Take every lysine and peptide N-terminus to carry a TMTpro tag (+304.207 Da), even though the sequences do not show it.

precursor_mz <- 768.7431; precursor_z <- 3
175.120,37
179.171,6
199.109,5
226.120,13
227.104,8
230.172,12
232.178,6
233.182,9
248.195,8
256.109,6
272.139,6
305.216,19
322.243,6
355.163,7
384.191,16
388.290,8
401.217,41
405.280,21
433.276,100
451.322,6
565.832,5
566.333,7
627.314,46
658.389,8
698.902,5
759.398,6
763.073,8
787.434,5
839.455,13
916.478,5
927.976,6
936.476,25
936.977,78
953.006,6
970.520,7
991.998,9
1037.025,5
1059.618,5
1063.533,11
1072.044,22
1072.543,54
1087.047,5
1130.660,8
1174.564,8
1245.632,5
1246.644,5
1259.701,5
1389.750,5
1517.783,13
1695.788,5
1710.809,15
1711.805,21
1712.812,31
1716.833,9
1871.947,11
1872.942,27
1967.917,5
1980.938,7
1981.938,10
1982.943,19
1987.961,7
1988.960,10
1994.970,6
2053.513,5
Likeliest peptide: QPQEEEEAKPEPER 99%
Mods: only the fixed ones
Precursor error: +8.0 ppm
Explained intensity: 48%
Protein's organism: Mus musculus
Observed mass: 2303.207 Da
Stretches of unproven order: P2-Q3, P10-E11, P12-E13
Fragment annotation:
175.120,37 (y1)
179.171,6 (?)
199.109,5 (int(PE-CO))
226.120,13 (int(PQ))
227.104,8 (int(PE))
230.172,12 (?)
232.178,6 (?)
233.182,9 (?)
248.195,8 (?)
256.109,6 (?)
272.139,6 (?)
305.216,19 (intact tag)
322.243,6 (?)
355.163,7 (int(PQE))
384.191,16 (y3-NH3)
388.290,8 (?)
401.217,41 (y3)
405.280,21 (a1)
433.276,100 (b1)
451.322,6 (?)
565.832,5 (y7++)
566.333,7 (?)
627.314,46 (y5)
658.389,8 (b3)
698.902,5 (?)
759.398,6 (y10++)
763.073,8 (precursor-NH3+++)
787.434,5 (b4)
839.455,13 (b9++)
916.478,5 (b5)
927.976,6 (?)
936.476,25 (y13++)
936.977,78 (?)
953.006,6 (?)
970.520,7 (?)
991.998,9 (?)
1037.025,5 (?)
1059.618,5 (y6)
1063.533,11 (?)
1072.044,22 (?)
1072.543,54 (?)
1087.047,5 (?)
1130.660,8 (y7)
1174.564,8 (b7)
1245.632,5 (?)
1246.644,5 (?)
1259.701,5 (y8)
1389.750,5 (?)
1517.783,13 (y10)
1695.788,5 (?)
1710.809,15 (?)
1711.805,21 (?)
1712.812,31 (?)
1716.833,9 (?)
1871.947,11 (y13)
1872.942,27 (?)
1967.917,5 (?)
1980.938,7 (?)
1981.938,10 (?)
1982.943,19 (?)
1987.961,7 (?)
1988.960,10 (?)
1994.970,6 (?)
2053.513,5 (?)

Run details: The material is from Mus musculus. The sample: run type: fraction series; material: hippocampus; fraction: 13. Peptides were produced with trypsin as the protease. Instrument = Orbitrap Exploris 480; fragmentation = HCD.